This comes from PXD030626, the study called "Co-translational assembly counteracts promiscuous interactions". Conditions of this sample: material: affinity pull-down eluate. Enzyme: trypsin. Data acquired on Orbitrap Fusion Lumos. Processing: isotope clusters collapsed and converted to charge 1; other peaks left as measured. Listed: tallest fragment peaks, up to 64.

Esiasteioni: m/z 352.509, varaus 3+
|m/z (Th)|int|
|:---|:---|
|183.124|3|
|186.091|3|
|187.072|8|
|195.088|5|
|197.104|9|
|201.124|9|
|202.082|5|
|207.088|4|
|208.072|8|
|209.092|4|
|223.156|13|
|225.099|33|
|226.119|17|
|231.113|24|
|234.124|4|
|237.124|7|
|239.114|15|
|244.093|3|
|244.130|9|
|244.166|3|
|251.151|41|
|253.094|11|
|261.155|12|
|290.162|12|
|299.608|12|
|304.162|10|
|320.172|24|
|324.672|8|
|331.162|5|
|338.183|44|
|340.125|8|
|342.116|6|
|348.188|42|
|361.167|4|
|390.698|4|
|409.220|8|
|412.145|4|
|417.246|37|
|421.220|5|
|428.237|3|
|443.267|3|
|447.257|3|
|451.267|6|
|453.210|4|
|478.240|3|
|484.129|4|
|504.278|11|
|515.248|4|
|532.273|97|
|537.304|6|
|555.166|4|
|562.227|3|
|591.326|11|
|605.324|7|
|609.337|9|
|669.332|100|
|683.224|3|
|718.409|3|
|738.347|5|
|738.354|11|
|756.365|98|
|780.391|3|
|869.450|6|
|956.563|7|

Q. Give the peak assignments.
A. 304.162 y2; 417.246 y3; 532.273 y4; 669.332 y5; 756.365 y6; 869.450 y7; 187.072 b2; 515.248 y4-NH3; 738.354 y6-H2O; 197.104 internal SH-CO; 201.124 internal IS; 207.088 internal SH-H2O; 225.099 internal SH; 253.094 internal HD; 320.172 internal ISH-H2O; 338.183 internal ISH; 340.125 internal SHD; 409.220 internal AISH; 453.210 internal ISHD

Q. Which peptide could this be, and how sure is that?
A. {"DAISHDLER": "99%"}

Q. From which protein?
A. Uncharacterized protein YFR016C (YFR016C, P43597), residues 113 to 121.

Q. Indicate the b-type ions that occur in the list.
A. b2.

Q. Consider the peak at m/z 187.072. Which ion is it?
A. The signal at m/z 187.072 is annotated b2: the first 2 residues (DA), charge 1+.

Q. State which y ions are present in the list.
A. y2, y3, y4, y5, y6 and y7.